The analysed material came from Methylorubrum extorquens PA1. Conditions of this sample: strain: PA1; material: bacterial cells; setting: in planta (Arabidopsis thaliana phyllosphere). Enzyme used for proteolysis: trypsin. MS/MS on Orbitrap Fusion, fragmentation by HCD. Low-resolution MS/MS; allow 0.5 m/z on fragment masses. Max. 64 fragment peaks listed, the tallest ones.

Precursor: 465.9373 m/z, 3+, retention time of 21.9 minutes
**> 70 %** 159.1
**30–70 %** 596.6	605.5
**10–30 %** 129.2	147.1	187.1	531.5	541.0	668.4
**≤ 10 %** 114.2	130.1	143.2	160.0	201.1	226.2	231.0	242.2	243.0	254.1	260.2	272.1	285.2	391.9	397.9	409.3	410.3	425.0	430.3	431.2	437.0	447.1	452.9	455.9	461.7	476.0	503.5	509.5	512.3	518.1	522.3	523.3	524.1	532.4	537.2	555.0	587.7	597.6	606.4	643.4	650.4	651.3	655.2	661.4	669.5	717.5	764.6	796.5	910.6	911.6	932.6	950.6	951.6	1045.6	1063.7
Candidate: SVEGINKHTGILK
How sure: 99%
Modifications: none | Chemical formula: C61H106N18O19 | Error: +1.4 ppm | Cleavages seen: 9 of 12
Peak identities:
| m/z | ion |
|---|---|
| 147.1 | y1 |
| 260.2 | y2 |
| 430.3 | y4 |
| 531.5 | y5 |
| 668.4 | y6 |
| 796.5 | y7 |
| 910.6 | y8 |
| 455.9 | y8^2 |
| 541.0 | y10^2 |
| 605.5 | y11^2 |
| 187.1 | b2 |
| 129.2 | y1-18 |
| 242.2 | y2-18 |
| 650.4 | y6-18 |
| 596.6 | y11-18^2 |
| 159.1 | a2 |
| 431.2 | y4 13C |
| 669.5 | y6 13C |
| 911.6 | y8 13C |